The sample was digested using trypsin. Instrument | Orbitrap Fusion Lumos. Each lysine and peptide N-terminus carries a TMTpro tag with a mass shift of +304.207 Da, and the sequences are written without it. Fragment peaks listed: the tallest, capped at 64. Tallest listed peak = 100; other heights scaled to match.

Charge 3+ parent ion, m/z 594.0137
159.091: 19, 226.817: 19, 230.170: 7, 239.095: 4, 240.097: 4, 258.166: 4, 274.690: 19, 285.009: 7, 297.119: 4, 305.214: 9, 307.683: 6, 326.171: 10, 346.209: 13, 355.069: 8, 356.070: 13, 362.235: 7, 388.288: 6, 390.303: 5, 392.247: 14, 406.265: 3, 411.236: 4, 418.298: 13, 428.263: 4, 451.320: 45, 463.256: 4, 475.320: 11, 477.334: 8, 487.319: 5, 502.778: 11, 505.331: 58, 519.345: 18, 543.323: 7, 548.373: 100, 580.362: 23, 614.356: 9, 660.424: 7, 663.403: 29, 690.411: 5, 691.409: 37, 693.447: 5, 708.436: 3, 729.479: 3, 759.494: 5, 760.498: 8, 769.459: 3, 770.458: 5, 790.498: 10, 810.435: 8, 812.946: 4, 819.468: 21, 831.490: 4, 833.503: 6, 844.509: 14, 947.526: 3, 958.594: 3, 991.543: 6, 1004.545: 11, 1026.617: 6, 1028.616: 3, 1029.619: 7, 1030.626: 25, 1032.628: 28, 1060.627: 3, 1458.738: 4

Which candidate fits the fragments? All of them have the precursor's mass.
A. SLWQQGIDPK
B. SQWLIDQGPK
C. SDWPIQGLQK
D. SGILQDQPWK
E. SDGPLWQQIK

Best fit: A

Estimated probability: 0.99
Assigned peaks: 451.32 y1, 548.37 y2, 274.69 y2++, 663.40 y3, 833.50 y5, 392.25 b1, 505.33 b2, 691.41 b3, 819.47 b4, 947.53 b5, 1004.55 b6, 487.32 b2-H2O, 477.33 a2, 326.17 internal-IDP, 159.09 Imm-W, 305.21 intact tag
Further peaks fit a co-eluting peptide: ILEVPVGR [z=2] - 428.26 y4, 660.42 b3, 759.49 b4, 769.46 y7